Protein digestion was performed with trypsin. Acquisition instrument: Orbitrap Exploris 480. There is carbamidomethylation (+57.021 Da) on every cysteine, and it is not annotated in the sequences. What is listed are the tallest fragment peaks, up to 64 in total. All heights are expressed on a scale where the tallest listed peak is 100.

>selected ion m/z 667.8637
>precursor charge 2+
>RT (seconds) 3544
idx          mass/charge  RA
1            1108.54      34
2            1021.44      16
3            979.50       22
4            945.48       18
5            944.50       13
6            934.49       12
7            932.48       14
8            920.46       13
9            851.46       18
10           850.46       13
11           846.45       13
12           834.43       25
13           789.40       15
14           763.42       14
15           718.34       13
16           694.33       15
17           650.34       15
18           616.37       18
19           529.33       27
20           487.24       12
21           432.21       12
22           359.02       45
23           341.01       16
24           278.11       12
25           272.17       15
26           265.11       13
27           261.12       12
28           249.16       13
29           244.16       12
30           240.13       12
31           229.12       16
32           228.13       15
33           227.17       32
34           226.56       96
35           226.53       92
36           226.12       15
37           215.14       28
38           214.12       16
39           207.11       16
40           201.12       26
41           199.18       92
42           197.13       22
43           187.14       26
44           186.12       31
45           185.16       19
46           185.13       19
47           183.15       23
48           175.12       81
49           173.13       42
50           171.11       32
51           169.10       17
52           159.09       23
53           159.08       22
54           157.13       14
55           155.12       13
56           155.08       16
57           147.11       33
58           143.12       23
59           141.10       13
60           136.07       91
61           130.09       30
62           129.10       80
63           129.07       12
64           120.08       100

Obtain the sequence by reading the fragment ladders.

The neutral mass calculated from the precursor m/z 667.8637 and charge 2+ is 1333.713 Da.

y ions read from the C-terminal end; the starting point is water plus a proton (19.018):
y1 147.11: +128.09 = K
y 529.33: +382.22 = unidentified residues
y 616.37: +87.04 = S
y 763.42: +147.05 = F
y 850.46: +87.04 = S
y 979.50: +129.04 = E
y 1108.54: +129.04 = E
The gap from the last y ion to the whole peptide (MH+) is 226.18, which corresponds to maybe L/I + L/I

Partial sequence: [gap 226.18]EESFS[gap 382.22]K.

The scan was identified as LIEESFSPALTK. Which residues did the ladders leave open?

226.18: LI, 226.168 by calculation
382.22: PALT, 382.222 by calculation
The whole peptide comes to 1333.713 Da, against 1333.713 measured.

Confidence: 99%
Assigned peaks:
120.08: immonium F
199.18: a2
129.10: y1-H2O
1108.54: y10
147.11: y1
227.17: b2
130.09: y1-NH3
529.33: y5
979.50: y9
616.37: y6
763.42: y7
850.46: y8